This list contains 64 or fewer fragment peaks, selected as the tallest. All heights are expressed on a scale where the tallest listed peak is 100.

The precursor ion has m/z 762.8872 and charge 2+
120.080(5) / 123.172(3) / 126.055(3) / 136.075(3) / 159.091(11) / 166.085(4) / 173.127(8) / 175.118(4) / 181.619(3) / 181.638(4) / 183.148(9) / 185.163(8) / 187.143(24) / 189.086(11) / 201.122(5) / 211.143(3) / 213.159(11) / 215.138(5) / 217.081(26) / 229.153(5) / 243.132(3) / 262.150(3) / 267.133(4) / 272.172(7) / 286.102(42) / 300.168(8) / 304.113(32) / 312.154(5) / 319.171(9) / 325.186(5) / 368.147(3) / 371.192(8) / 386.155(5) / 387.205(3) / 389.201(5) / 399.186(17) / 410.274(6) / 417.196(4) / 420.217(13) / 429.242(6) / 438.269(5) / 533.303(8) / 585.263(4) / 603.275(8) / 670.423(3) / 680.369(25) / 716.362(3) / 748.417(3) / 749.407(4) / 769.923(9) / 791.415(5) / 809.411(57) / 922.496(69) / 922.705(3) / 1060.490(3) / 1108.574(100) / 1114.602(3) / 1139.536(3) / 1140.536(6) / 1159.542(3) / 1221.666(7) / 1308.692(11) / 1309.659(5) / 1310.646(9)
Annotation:
  175.118 y1+
  262.150 y2+
  319.171 y3+
  420.217 y4+
  533.303 y5+
  680.369 y6+
  809.411 y7+
  922.496 y8+
  1108.574 y9+
  1221.666 y10+
  1308.692 y11+
  217.081 b2+
  304.113 b3+
  417.196 b4+
  603.275 b5+
  716.362 b6+
  286.102 b3-H2O+
  399.186 b4-H2O+
  585.263 b5-H2O+
  189.086 a2+
  389.201 a4+
  173.127 int SI-CO
  187.143 int IT-CO
  201.122 int SI
  215.138 int IT
  243.132 int IE
  272.172 int IW-CO
  300.168 int IW
  120.080 imm. F
  159.091 imm. W
Rank 1: SESIWIEFITGSR
Chance of being right: 99%
Formula: C69H105N17O22
Theoretical neutral mass: 1523.7620 Da
Matched intensity: 77%
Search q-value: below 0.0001
Source protein: Photosystem I assembly protein Ycf4 (ycf4, P56788)
Residues: 5-17
Neutral mass: 1523.760 Da

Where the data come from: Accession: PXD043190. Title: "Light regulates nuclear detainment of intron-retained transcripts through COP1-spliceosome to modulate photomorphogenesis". The sample derives from Arabidopsis thaliana. Experimental condition: genotype: DCS2 overexpression (YFP tag); treatment: immunoprecipitation bait DCS2 (YFP tag). Peptides were generated by digestion with trypsin. Acquisition: HCD on Orbitrap Fusion.